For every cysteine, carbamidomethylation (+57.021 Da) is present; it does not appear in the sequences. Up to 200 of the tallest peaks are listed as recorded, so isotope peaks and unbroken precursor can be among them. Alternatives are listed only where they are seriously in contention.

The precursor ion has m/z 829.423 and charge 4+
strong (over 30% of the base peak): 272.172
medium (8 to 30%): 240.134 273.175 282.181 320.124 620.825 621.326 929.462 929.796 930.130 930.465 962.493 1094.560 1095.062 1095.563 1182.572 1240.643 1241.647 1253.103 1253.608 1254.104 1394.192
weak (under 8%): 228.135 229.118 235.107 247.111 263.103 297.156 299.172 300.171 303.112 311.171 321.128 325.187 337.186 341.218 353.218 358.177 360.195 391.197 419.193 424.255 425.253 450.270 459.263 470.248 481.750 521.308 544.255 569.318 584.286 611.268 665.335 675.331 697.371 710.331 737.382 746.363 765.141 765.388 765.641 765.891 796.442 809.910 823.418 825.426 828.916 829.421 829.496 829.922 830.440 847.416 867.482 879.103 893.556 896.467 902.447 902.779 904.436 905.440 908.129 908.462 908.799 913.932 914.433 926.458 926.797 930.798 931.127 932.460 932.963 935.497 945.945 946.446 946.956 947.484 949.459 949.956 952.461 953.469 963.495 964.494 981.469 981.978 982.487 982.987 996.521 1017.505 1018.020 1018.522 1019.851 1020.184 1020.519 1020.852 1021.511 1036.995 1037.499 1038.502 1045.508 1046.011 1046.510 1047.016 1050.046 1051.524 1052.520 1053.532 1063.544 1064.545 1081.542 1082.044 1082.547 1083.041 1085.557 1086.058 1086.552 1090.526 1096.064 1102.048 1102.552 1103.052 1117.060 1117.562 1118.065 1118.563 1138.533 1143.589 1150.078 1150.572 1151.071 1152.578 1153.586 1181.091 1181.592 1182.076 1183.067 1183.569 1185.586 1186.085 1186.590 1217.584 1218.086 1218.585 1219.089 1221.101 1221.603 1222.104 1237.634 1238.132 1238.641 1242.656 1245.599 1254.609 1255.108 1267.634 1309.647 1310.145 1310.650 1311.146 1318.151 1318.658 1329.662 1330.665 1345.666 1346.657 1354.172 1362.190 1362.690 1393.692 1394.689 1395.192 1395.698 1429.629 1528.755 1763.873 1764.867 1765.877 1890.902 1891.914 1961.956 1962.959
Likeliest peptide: ASVPAIAACLQAGAAVM[Oxidation]VTSHLGRPQEGAPDPR, very likely
Formula: C140H232N44O45S2 | Calculated monoisotopic mass: 3313.6660 Da | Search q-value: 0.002 | Measured neutral mass: 3313.663 Da
Assigned peaks: 240.134 b3-H2O, 272.172 y2, 273.175 y2 iso1, 282.181 int PAI, 299.172 int GAAV, 303.112 int AAC, 337.186 b4-H2O, 353.218 int PAIA, 424.255 int PAIAA, 521.308 b6-H2O, 584.286 int PAIAAC, 765.141 y30++++, 765.388 y30++++ iso1, 765.641 y30++++ iso2, 765.891 y30++++ iso3, 823.418 b9-H2O, 825.426 y24+++, 829.421 precursor++++, 902.447 y26+++, 902.779 y26+++ iso1, 932.460 y17++, 932.963 y17++ iso1, 1017.505 y19++, 1019.851 y30+++, 1020.184 y30+++ iso1, 1020.519 y30+++ iso2, 1020.852 y30+++ iso3, 1081.542 y21++, 1082.044 y21++ iso1, 1082.547 y21++ iso2, 1083.041 y21++ iso3, 1117.060 y22++, 1117.562 y22++ iso1, 1118.065 y22++ iso2, 1118.563 y22++ iso3, 1181.091 y23++, 1181.592 y23++ iso1, 1237.634 y24++, 1238.132 y24++ iso1, 1238.641 y24++ iso2
Further peaks fit a co-eluting peptide: LWPAQKPVDAQTTVELVGEYDK, 3+, precursor 829.76. Ions: 300.171 b2, 611.268 y5, 710.331 y6, 952.461 y8, 1051.524 y9, 1152.578 y10, 1763.873 y16

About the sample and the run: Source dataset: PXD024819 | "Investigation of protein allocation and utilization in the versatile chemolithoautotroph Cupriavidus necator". Organism of origin: Cupriavidus necator H16. Bead-beating lysis in urea/TEAB, DTT reduction, chloroacetamide alkylation, Lys-C and trypsin digestion, SPE cleanup; nanoLC C18 (50 cm) 90 min gradient on Q Exactive HF, data-dependent top-8 acquisition, label-free. Sample details: strain: H16 (DSM 428); genome: GCA_000009285.2; material: whole cells; setting: chemostat steady state; medium: minimal medium, ammonium limitation (fructose carbon source); dilution rate: 0.20 per hour. The digesting enzyme was trypsin. Fragmentation by HCD; spectra measured on Q Exactive HF.